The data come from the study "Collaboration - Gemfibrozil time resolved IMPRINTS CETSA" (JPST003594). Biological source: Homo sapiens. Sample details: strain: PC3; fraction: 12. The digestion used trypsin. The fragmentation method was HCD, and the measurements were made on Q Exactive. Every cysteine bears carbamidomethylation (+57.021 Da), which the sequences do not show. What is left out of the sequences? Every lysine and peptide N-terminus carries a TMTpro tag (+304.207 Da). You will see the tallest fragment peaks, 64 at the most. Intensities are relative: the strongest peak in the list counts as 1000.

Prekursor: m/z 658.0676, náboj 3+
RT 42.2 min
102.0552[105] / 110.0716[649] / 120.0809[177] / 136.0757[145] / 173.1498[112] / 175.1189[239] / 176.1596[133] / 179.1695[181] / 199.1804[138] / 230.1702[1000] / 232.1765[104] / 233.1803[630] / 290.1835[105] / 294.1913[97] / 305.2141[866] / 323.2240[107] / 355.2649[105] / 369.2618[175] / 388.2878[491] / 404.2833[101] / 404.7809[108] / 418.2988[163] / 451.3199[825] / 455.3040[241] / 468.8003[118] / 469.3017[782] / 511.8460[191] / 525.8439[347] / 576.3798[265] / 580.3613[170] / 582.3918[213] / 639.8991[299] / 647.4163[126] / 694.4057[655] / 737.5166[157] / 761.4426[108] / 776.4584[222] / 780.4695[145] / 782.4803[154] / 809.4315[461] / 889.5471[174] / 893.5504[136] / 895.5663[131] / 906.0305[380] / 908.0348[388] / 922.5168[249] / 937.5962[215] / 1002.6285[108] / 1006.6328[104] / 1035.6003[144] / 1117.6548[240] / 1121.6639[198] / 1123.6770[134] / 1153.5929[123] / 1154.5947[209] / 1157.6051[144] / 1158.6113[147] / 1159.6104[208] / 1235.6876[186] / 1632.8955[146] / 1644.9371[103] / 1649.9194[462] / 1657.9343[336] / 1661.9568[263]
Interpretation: KAELLDNEK
Confidence in the match: high
Modifications: only the fixed ones | Molecular formula: C69[13C]21H153N15[15N]6O26 | Theoretical neutral mass: 1971.1822 Da | Cleavages seen: 8 of 8 | Measured neutral mass: 1971.181 Da | Order not fixed by the main ion series: none
What each peak is:
y1 451.3199
y2 580.3613
y3 694.4057
y4 809.4315
y5 922.5168
y6 1035.6003
y8 1235.6876
b1 737.5166
b1++ 369.2618
b2++ 404.7809
b3 937.5962
b3++ 469.3017
b4++ 525.8439
b5++ 582.3918
b6++ 639.8991
b8++ 761.4426
Imm-E 102.0552
cleaved tag 305.2141